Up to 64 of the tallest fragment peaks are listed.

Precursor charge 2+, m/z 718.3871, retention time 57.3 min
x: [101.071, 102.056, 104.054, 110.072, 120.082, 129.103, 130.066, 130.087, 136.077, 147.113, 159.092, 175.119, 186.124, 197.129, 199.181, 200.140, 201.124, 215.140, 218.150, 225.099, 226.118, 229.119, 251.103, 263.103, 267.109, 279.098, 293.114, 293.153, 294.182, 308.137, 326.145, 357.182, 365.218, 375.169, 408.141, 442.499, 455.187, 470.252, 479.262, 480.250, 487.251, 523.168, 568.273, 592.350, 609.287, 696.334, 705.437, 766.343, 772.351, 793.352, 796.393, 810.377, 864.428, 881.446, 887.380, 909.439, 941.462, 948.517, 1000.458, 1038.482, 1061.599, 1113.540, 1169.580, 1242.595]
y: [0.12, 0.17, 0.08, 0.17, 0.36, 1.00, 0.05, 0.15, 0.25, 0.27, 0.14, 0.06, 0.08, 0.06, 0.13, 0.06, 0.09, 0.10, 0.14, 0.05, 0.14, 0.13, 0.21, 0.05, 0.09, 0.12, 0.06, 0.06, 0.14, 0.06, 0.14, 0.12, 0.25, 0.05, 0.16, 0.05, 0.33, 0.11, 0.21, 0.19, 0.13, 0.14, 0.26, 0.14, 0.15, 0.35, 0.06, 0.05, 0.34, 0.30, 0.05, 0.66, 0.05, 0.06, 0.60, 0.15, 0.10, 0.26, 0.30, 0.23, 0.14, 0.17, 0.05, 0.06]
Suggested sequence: MDKINELLGQFK
Posterior probability: 0.99
PTMs: none
Monoisotopic mass: 1434.7541 Da
Precursor error: +3.9 ppm
Explained intensity: 29%
Cleavages seen: 7 of 11
Source protein: (R)-2-hydroxyglutaryl-CoA dehydratase subunit beta (hgdB, A0A0B7GRP3)
Protein positions: 1-12
Neutral mass: 1434.760 Da
Order not shown by the fragments: M1-K3, N5-E6, G9-Q10
Assignments:
129.103: y1-H2O
120.082: Imm-F
147.113: y1
948.517: y8
479.262: y4
102.056: Imm-E
130.087: y1-NH3
592.350: y5
1061.599: y9
294.182: y2
101.071: Imm-Q
104.054: Imm-M
705.437: y6
375.169: b3
Likely interfering peptide: TSHELQNVELIDYEDFAK/3 at m/z 717.68, with y2 218.150, b3 326.145, y3 365.218, b4 455.187, y4 480.250, b5 568.273, y5 609.287, b6 696.334, y6 772.351, b7 810.377, y7 887.380, b8 909.439, y8 1000.458, b9 1038.482, y10 1242.595

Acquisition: Experimental condition: material: cell pellet. The proteins had been digested by trypsin. The mass spectrometer used for acquisition was Q Exactive.